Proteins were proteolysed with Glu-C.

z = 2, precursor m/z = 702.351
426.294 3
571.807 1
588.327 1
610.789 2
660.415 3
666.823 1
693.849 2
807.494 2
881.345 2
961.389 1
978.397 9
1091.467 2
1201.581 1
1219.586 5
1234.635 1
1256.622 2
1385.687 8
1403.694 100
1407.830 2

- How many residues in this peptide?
  12 residues in total.

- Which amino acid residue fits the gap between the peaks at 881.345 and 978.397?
  The peaks are 97.052 apart, matching proline (P) with residue mass 97.053.

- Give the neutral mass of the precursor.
  Taking the proton mass 1.00728 off the m/z and then multiplying by 2 gives 1402.687 Da.

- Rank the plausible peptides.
  ALKIPHFGYNDE 99%

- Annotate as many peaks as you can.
  660.415 -> b6; 666.823 -> y11(2+); 693.849 -> p-17(2+); 807.494 -> b7; 881.345 -> y7; 978.397 -> y8; 1091.467 -> y9; 1201.581 -> y10-18; 1219.586 -> y10; 1256.622 -> b11; 1403.694 -> p

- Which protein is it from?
  Lipoamide acyltransferase component of branched-chain alpha-keto acid dehydrogenase complex, mitochondrial (dbt-1, Q23571), residues 236 to 247.

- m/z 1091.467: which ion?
  The m/z 1091.467 peak is y9, meaning the last 9 residues (IPHFGYNDE), charge 1+.

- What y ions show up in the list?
  y7, y8, y9, y10 and y11.

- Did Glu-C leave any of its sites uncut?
  There are none.